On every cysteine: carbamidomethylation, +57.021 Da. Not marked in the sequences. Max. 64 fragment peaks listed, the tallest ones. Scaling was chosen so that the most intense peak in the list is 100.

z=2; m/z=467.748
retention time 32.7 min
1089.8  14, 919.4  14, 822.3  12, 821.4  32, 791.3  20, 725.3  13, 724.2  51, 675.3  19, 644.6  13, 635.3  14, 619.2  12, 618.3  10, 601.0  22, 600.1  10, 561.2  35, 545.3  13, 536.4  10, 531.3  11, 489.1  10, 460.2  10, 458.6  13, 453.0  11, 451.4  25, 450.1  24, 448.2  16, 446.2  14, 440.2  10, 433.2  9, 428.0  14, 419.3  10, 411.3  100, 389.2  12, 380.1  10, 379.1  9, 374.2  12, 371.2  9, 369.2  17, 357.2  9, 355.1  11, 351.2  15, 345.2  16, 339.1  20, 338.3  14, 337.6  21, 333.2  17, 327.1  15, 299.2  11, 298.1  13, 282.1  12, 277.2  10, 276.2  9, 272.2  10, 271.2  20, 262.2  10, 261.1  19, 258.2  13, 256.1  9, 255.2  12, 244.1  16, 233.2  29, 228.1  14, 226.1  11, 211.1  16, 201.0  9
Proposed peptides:
1. LPYLDADK 99%
Elemental formula: C43H67N9O14
Calculated mass: 933.4807 Da
Intensity explained: 31%
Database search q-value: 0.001
Assignments:
- b2, 211.1
- y2-H2O, 244.1
- y3, 333.2
- b3, 374.2
- y7²⁺, 411.3
- y4, 448.2
- y5, 561.2
- y6, 724.2
- y6 M+1, 725.3
- y7, 821.4
- y7 M+1, 822.3

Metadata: Source organism: Bacillus subtilis subsp. subtilis NCIB 3610 = ATCC 6051 = DSM 10. Time-resolved study of metabolic remodeling during pellicle biofilm development in Bacillus subtilis, combining metabolomics, transcriptomics and proteomics. Biofilm cells were sampled at time points from 8 to 32 hours of growth; these runs are proteomic analyses of late biofilm time points. Experimental condition: strain: NCIB 3610; material: pellicle biofilm cells; time: 28 h. The peptides come from proteins digested with trypsin. Fragmentation = HCD. MS2 resolution: low (0.5 m/z tolerance).